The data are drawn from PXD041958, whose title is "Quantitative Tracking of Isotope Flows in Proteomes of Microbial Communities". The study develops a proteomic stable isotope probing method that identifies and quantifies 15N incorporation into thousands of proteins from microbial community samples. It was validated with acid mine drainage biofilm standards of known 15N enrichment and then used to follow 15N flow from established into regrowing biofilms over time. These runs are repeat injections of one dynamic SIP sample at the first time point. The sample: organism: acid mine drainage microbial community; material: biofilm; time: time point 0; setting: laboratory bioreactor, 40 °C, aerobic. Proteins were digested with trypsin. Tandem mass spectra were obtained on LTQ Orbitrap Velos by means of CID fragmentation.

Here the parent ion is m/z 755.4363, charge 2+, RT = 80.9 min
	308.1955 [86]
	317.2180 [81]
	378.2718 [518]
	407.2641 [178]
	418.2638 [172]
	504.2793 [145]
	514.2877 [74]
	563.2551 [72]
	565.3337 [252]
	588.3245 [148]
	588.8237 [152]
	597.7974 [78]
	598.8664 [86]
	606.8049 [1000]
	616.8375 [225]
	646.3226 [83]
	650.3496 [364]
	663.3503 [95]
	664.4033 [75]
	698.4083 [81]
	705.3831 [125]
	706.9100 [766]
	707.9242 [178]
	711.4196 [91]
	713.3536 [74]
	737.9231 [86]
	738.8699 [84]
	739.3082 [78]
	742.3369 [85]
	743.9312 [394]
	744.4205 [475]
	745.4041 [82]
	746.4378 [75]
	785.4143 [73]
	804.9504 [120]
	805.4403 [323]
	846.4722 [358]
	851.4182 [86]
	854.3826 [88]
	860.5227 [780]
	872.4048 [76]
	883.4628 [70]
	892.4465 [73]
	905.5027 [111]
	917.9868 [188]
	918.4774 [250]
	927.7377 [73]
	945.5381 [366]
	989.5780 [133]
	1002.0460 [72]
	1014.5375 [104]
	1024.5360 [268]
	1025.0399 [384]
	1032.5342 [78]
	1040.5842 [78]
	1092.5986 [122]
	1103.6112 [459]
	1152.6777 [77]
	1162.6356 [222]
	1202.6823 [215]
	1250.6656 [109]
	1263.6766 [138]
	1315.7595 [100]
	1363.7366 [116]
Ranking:
1. PPLVNEPVVFTGLK | near certain
PTMs: none | Formula: C72H116N16O19 | Calculated monoisotopic mass: 1508.8603 Da | Error: -1.5 ppm | Explained intensity: 39% | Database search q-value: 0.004 | Neutral mass: 1508.858 Da | Specificity: one end was not made by the enzyme | Residues whose order the peaks leave open: P7-V8, L13-K14
Peaks accounted for: b3 = 308.20, y3 = 317.22, b4 = 407.26, y4 = 418.26, b5-NH3 = 504.28, y5 = 565.33, b6 = 650.35, y6 = 664.40, y13++ = 706.91, precursor-H2O++ = 746.44, b8 = 846.47, y8 = 860.52, b9 = 945.54, y9 = 989.58, b10 = 1092.60, y10 = 1103.61, y11 = 1202.68, b12 = 1250.67, y12 = 1315.76